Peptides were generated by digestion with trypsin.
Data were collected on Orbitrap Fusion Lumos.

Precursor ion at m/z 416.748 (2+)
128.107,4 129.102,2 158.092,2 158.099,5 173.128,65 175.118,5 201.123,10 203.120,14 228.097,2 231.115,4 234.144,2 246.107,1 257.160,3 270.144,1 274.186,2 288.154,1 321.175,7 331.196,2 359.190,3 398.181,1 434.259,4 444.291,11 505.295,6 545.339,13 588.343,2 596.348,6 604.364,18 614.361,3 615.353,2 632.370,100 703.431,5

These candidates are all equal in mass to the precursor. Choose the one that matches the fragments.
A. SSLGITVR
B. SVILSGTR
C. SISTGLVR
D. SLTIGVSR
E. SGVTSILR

The peptide is SISTGLVR (C). Series b and y, matched ions: 4 for A, 1 for B, 7 for C, 3 for D and 1 for E.

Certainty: 0.99
Assigned peaks: 175.118: y1+ +R, 274.186: y2+ +V, 444.291: y4+ +GL, 545.339: y5+ +T, 632.370: y6+ +S, 201.123: b2+ +SI, 288.154: b3+ +S, 158.092: y1-NH3+, 257.160: y2-NH3+, 614.361: y6-H2O+, 270.144: b3-H2O+, 173.128: a2+, 228.097: internal STG-H2O, 246.107: internal STG, 359.190: internal ISTG